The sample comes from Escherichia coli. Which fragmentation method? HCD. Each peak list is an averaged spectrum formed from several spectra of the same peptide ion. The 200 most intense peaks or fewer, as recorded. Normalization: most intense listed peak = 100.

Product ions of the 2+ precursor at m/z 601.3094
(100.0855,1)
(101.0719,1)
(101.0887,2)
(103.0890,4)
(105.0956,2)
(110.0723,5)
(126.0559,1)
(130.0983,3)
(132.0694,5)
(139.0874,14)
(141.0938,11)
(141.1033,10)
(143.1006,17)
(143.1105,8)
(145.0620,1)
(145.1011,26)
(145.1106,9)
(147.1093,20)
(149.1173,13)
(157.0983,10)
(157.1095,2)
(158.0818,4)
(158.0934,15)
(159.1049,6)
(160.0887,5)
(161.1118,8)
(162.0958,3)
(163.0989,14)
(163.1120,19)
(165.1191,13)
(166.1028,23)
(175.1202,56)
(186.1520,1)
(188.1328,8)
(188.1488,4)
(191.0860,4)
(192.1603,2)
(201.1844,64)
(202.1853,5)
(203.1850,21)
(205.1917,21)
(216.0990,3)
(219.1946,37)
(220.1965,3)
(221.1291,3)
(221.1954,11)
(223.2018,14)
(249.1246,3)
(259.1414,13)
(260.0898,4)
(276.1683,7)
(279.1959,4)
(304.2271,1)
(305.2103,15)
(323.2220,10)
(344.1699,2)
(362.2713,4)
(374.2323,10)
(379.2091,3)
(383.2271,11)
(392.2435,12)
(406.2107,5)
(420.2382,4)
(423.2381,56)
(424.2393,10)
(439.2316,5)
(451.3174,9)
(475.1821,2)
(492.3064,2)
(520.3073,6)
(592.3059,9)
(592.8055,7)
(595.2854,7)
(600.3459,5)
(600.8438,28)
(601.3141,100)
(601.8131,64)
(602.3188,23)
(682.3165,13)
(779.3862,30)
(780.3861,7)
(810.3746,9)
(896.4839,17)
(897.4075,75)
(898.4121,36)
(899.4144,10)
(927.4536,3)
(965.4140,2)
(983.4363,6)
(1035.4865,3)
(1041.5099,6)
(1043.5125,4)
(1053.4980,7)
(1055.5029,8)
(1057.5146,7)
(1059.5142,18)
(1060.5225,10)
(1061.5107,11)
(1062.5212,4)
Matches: {"(itraq8)-SQSGDFTR": "99%"}
PTMs: an iTRAQ 8-plex tag on the N-terminus | Chemical formula: C43[13C]7H80N15[15N]O18 | Explained intensity: 37% | Bonds covered: 6 of 7 | Species: Escherichia coli
Matched peaks: y1 at 175.12; y2 at 276.17; y3 at 423.24; y5 at 595.29; y6 at 682.32; y7 at 810.37; b1 at 392.24; b2 at 520.31; b5 at 779.39; y1-H2O at 157.11; y1-NH3 at 158.09; y2-NH3 at 259.14; y3-NH3 at 406.21; a2 at 492.31; p-H2O(2+) at 592.31; p(2+) at 601.31; internal SGD at 260.09; imm Q at 101.07; whole tag at 305.21; y3 13C at 424.24; p-H2O(2+) 13C at 592.81; p(2+) 13C at 601.81; p(2+) 13C2 at 602.32; b5 13C at 780.39